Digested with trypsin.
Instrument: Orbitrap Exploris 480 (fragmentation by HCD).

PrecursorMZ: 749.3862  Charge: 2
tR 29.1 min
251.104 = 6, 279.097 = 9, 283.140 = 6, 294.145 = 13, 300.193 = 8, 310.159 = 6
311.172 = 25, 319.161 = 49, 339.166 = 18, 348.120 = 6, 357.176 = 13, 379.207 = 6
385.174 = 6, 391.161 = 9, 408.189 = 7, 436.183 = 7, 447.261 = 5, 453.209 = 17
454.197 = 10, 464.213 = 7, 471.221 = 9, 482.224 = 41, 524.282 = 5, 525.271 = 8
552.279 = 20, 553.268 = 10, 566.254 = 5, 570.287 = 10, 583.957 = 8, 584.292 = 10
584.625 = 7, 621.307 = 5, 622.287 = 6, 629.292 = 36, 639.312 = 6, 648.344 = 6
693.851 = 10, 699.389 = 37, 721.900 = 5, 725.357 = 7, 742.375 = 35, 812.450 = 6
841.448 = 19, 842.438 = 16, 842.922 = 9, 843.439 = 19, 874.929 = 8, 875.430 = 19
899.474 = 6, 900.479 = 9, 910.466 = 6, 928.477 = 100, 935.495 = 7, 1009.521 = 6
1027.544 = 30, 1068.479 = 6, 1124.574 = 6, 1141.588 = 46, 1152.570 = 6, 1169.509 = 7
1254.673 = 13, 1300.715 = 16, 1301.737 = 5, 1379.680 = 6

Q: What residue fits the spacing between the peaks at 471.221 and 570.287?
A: The spacing of 99.066 matches valine (V), whose residue mass is 99.068.

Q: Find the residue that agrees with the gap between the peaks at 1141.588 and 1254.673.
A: Difference 113.085, in line with leucine or isoleucine (L/I) (residue mass 113.084).

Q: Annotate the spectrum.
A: {"319.16": "y3 +N[Deamidated]GK", "482.22": "y4 +Y", "629.29": "y5 +F", "742.38": "y6 +L", "841.45": "y7 +V", "928.48": "y8 +S", "1027.54": "y9 +V", "1141.59": "y10 +N", "1254.67": "y11 +I", "357.18": "b3 +ENI", "471.22": "b4 +N", "570.29": "b5 +V", "464.21": "y4-H2O", "725.36": "y6-NH3", "910.47": "y8-H2O", "339.17": "b3-H2O", "453.21": "b4-H2O", "454.20": "b4-NH3", "552.28": "b5-H2O", "639.31": "b6-H2O", "251.10": "int. YN[Deamidated]-CO", "279.10": "int. YN[Deamidated]", "300.19": "int. SVL", "447.26": "int. SVLF"}

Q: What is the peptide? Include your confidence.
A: ENINVSVLFYN[Deamidated]GK (confidence 0.95)

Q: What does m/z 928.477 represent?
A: The peak at m/z 928.477 is assigned to y8, which represents the last 8 residues (SVLFYNGK), charge 1+.

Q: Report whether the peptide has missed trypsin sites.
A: Missed sites: 0.

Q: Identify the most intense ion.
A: m/z 928.477, ion y8, the last 8 residues (SVLFYNGK), charge 1+.